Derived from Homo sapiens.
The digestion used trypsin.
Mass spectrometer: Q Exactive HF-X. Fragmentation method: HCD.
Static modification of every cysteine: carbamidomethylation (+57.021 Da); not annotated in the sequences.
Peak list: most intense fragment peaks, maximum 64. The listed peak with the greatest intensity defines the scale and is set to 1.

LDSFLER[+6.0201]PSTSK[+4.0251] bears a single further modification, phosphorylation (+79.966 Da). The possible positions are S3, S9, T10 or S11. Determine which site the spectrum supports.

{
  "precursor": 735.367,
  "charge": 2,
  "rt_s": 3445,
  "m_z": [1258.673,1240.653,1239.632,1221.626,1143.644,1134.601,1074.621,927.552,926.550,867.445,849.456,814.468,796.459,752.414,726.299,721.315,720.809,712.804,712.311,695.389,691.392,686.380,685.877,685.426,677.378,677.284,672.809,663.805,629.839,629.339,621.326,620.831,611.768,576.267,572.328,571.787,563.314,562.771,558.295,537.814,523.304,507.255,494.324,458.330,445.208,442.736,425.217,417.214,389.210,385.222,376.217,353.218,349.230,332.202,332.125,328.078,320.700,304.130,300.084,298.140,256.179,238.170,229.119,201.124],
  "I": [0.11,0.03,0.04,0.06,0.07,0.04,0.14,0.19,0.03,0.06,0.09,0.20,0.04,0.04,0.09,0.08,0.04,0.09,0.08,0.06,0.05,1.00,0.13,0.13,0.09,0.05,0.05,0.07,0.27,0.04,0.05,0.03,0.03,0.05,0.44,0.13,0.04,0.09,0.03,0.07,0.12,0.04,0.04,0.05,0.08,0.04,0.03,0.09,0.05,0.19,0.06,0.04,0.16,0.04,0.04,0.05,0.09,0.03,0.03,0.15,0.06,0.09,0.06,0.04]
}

Site assignment: S3 (LDS[+79.9663]FLER[+6.0201]PSTSK[+4.0251]). The ions y7 at 814.468, y8 at 927.552 and y9 at 1074.621 fit S3 and not S9. On the basis of y7 at 814.468, y8 at 927.552 and y9 at 1074.621, the site that fits is S3, not T10. The assignment to S3 agrees with y7 at 814.468, y8 at 927.552 and y9 at 1074.621, while the assignment to S11 does not.

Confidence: 99%
Peak assignments: y2 (238.170), y5 (523.304), y6 (685.426), y7 (814.468), y8 (927.552), y9 (1074.621), y9++ (537.814), b2 (229.119), y7-H2O (796.459), y10-H3PO4 (1143.644), y10-H3PO4++ (572.328), y11-H3PO4 (1258.673), y11-H3PO4++ (629.839), b3-H3PO4 (298.140), b4-H3PO4 (445.208), b5-H3PO4 (558.295), b7-H3PO4 (849.456), b10-H3PO4 (1134.601), b11-H3PO4 (1221.626), a2 (201.124), parent-H3PO4++ (686.380)